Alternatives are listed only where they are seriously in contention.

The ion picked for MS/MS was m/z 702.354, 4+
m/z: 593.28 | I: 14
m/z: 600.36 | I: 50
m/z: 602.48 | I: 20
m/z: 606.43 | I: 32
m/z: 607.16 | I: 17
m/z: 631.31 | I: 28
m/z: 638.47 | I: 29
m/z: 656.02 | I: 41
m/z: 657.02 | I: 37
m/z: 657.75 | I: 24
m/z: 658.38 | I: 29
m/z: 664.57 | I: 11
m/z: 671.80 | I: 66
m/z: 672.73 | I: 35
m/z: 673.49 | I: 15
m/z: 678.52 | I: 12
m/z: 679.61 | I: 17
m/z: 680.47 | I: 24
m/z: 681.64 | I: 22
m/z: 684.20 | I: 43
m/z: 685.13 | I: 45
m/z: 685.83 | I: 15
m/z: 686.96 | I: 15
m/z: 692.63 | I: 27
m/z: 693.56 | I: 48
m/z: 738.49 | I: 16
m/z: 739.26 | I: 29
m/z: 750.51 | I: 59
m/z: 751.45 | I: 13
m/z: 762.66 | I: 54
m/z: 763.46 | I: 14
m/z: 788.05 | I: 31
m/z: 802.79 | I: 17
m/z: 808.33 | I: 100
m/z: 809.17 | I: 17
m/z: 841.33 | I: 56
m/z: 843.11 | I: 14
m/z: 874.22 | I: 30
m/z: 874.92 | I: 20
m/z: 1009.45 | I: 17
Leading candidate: SVVVHAGEDDLGKGGNQASLQNGNAGRR (90%)
Mods: none
Bonds covered: 8 of 27
Taxon: Mus musculus
Neutral mass: 2805.387 Da
Order not shown by the fragments: S1-V3, G7-D10, G12-K13, N16-R28
Labelled peaks: 808.33 is y24^3; 750.51 is y15^2; 841.33 is y25^3; 762.66 is y23^3; 600.36 is y18^3; 693.56 is y13^2; 1009.45 is b10; 843.11 is y17^2; 593.28 is b6

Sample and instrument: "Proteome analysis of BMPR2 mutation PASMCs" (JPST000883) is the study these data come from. This one is from Mus musculus. Conditions of this sample: material: pulmonary artery smooth muscle cells; treatment: hypoxia. The proteins had been digested by trypsin. Spectra were acquired on Orbitrap Fusion ETD. Fragment m/z values are accurate only to about 0.5.